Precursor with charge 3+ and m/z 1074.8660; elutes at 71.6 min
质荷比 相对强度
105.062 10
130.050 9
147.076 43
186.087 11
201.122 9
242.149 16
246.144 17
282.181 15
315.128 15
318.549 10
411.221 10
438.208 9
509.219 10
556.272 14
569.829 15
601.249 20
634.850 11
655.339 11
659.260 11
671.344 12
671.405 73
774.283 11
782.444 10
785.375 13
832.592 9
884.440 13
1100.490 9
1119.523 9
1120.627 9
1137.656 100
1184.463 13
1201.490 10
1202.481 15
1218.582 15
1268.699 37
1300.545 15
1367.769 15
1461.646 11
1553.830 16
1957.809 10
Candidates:
1. QGDSEAADLENAVQLQGEVMPIQQPSVQIK (90%)
Modified residues: none
Elemental formula: C136H224N38O50S
Calculated monoisotopic mass: 3221.5874 Da
Precursor error: -3.5 ppm
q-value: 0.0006
From protein: 60S ribosomal protein L13 (LOC116297837, A0A6P8I3C7)
Position in protein: 136-165
Observed mass: 3221.576 Da
Order not fixed by the main ion series: Q1-G2, D3-A7, L9-A12, Q14-Q16, G17-E18, P21-Q24, P25-K30
Peak annotations: b2 = 186.087 | int QL = 242.149 | int ENA = 315.128 | y11 2+ = 634.850 | b7 = 659.260 | y6 = 671.405 | b8 = 774.283 | y7-NH3 = 782.444 | y10-NH3 = 1120.627 | y10 = 1137.656 | b12-NH3 = 1184.463 | b12 = 1201.490 | y11 = 1268.699 | b13 = 1300.545 | y12 = 1367.769 | y14 = 1553.830

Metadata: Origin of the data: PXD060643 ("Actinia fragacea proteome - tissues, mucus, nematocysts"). Organism: Actinia fragacea. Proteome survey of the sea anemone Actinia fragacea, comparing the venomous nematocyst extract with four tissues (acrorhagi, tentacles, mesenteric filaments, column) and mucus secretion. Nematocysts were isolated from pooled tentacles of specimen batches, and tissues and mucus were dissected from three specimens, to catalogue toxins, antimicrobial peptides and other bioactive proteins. Conditions of this sample: extract: SDT buffer protein extract, trypsin digest. The peptides result from digestion with trypsin. Mass spectrometer used: Q Exactive HF.